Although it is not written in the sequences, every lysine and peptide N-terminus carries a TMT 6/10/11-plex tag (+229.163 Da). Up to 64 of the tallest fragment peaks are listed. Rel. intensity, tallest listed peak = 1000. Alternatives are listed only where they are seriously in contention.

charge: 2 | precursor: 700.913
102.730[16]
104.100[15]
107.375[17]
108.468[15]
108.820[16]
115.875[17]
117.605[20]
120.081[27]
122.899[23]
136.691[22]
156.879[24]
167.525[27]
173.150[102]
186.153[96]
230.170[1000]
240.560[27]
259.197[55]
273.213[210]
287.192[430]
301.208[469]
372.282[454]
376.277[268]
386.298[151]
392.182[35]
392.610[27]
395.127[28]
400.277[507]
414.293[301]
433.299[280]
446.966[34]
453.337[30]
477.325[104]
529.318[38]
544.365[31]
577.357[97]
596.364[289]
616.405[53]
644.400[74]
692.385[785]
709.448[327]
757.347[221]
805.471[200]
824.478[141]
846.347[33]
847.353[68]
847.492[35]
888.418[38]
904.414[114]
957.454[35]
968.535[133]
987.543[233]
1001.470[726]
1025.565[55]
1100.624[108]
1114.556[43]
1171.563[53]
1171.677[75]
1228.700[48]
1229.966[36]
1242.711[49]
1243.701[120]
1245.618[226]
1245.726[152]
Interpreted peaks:
m/z 230.170: intact tag
m/z 273.213: a1
m/z 301.208: b1
m/z 376.277: y1
m/z 386.298: a2
m/z 392.182: int IYD
m/z 414.293: b2
m/z 433.299: y2
m/z 577.357: b3
m/z 596.364: y3
m/z 692.385: b4
m/z 709.448: y4
m/z 805.471: b5
m/z 824.478: y5
m/z 968.535: b6
m/z 987.543: y6
m/z 1025.565: b7
m/z 1100.624: y7
Peptide matches:
- AIYDIYGK - confident
Modifications: only the fixed ones
Calculated mass: 1399.8117 Da
Intensity explained: 54%
Bonds covered: 7 of 7

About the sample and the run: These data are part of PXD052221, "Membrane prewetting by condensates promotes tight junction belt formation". Organism of origin: Canis lupus familiaris. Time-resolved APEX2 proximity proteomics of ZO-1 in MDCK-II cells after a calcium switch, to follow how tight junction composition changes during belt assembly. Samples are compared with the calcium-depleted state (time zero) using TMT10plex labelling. Sample conditions: strain: MDCK-II. Protease: trypsin. Mass spectrometer used: Orbitrap Fusion Lumos.